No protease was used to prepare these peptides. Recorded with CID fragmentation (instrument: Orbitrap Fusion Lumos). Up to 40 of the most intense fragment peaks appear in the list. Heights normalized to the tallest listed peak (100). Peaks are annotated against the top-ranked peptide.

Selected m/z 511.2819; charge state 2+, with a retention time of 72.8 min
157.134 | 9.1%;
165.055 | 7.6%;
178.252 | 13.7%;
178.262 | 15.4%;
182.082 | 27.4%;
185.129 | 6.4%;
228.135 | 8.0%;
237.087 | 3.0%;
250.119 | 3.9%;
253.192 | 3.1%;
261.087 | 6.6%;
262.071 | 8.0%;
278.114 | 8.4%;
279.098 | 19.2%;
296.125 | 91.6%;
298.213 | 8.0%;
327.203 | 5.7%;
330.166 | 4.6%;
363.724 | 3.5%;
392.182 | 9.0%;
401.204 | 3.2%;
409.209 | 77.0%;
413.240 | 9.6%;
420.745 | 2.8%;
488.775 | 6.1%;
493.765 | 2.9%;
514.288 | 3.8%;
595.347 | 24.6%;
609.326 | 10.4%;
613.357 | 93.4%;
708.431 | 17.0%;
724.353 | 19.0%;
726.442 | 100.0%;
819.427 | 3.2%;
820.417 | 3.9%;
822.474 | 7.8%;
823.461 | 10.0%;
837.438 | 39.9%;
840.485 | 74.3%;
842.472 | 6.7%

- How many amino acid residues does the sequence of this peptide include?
  Length: 9 residues.

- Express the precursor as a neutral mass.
  Using (m/z − 1.00728) × 2, the mass is 1020.549 Da.

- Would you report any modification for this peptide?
  None to report.

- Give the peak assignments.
  - 182.082: y1
- 296.125: y2
- 409.209: y3
- 609.326: y5
- 724.353: y6
- 837.438: y7
- 185.129: b2
- 298.213: b3
- 413.240: b4
- 514.288: b5
- 613.357: b6
- 726.442: b7
- 840.485: b8
- 278.114: y2-H2O
- 279.098: y2-NH3
- 392.182: y3-NH3
- 819.427: y7-H2O
- 820.417: y7-NH3
- 595.347: b6-H2O
- 708.431: b7-H2O
- 822.474: b8-H2O
- 823.461: b8-NH3
- 157.134: a2
- 228.135: internal-IN
- 327.203: internal-VIN
- 330.166: internal-IDT

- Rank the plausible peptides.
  {"AIIDTVINY": "firm, 99%"}

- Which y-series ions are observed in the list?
  y1, y2, y3, y5, y6 and y7.